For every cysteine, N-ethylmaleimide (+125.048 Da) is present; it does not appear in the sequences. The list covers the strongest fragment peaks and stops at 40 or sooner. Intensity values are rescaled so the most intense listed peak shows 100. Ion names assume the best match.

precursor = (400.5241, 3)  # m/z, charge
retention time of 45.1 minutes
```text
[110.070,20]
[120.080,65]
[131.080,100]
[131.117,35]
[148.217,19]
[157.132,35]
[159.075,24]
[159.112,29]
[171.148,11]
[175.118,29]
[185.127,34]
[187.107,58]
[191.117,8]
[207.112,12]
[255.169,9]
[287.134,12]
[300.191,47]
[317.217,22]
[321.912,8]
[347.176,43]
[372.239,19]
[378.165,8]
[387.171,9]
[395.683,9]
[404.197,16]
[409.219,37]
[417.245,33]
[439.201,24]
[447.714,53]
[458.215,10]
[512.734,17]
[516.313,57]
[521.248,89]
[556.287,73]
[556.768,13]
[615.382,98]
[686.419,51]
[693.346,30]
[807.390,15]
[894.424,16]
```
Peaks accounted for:
175.118	y1
409.219	y3
556.287	y4
693.346	y5
347.176	y5++
807.390	y6
404.197	y6++
894.424	y7
447.714	y7++
521.248	y8++
556.768	y9++
159.075	b2
395.683	y6-NH3++
439.201	y7-NH3++
512.734	y8-NH3++
387.171	b7-H2O++
131.080	a2
110.070	immonium H
120.080	immonium F
Ranked matches:
  SAFSNHFFSR 99%
Formula: C55H74N16O15
Matched intensity: 52%
Bond coverage: 8 of 9
Stretches of unproven order: F8-S9

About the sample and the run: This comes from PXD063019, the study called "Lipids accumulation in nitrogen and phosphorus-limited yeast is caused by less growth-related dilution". Species listed for the study: Yarrowia lipolytica and Rhodotorula toruloides. Sample conditions: strain: IFO0880; material: cells; method: label-free data-dependent acquisition, Orbitrap Fusion Lumos. Proteins were digested with trypsin. Fragmentation technique: HCD.